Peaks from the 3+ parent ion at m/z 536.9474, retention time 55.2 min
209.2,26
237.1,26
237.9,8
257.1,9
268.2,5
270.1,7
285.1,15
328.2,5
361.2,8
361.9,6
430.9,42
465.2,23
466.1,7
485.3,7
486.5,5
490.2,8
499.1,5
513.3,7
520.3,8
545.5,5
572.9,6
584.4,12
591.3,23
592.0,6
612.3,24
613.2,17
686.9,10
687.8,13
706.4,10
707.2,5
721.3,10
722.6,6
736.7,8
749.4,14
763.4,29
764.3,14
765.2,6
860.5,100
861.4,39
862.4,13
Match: HVLDFHPGDAFVVR
P(correct): 0.99
Close rivals: none found
Elemental formula: C75H109N21O19; Calculated monoisotopic mass: 1607.8209 Da; Error: -0.3 ppm; Matched intensity: 73%; Cleavages seen: 9 of 13; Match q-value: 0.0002; Measured neutral mass: 1607.820 Da
Marked peaks: [(520.3, "y4"), (591.3, "y5"), (706.4, "y6"), (763.4, "y7"), (860.5, "y8"), (430.9, "y8^2"), (499.1, "y9^2"), (572.9, "y10^2"), (686.9, "y12^2"), (736.7, "y13^2"), (237.1, "b2"), (465.2, "b4"), (612.3, "b5"), (749.4, "b6"), (545.5, "b10^2"), (257.1, "y2-17"), (209.2, "a2"), (466.1, "b4 13C"), (707.2, "y6 13C"), (764.3, "y7 13C"), (861.4, "y8 13C")]

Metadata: Derived from Arabidopsis thaliana. Sample details: genotype: DCS6 overexpression (YFP tag); treatment: immunoprecipitation bait DCS6 (YFP tag). enzyme=trypsin. These are HCD spectra acquired on Orbitrap Fusion. MS2 resolution: low (0.5 m/z tolerance).